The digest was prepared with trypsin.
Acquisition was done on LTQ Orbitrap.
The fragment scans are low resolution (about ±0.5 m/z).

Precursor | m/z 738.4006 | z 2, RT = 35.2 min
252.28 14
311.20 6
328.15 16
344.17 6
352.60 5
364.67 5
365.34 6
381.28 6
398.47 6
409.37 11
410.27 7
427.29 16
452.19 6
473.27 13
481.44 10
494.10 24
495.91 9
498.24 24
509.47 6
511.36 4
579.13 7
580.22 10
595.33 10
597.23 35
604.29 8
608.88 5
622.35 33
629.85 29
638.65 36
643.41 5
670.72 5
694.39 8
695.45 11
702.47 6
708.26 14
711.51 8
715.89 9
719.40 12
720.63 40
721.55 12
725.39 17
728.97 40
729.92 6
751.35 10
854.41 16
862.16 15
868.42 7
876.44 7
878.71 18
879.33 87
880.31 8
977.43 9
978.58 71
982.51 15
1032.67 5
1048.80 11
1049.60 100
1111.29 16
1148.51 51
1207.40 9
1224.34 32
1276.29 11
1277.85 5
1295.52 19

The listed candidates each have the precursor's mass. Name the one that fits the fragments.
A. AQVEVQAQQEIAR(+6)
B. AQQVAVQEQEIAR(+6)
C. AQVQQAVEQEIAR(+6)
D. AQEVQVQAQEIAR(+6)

B: AQQVAVQEQEIAR(+6).

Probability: 0.99
Peak assignments: 252.28 (y2+); 365.34 (y3+); 494.10 (y4+); 622.35 (y5+); 751.35 (y6+); 879.33 (y7+); 978.58 (y8+); 1049.60 (y9+); 1148.51 (y10+); 638.65 (y11++); 328.15 (b3+); 427.29 (b4+); 498.24 (b5+); 597.23 (b6+); 725.39 (b7+); 854.41 (b8+); 982.51 (b9+); 1111.29 (b10+); 1224.34 (b11+); 1295.52 (b12+); 604.29 (y5-H2O+); 629.85 (y11-H2O++); 311.20 (b3-NH3+); 409.37 (b4-H2O+); 579.13 (b6-H2O+); 580.22 (b6-NH3+); 708.26 (b7-NH3+); 728.97 (precursor-H2O++); 880.31 (y7+ iso1)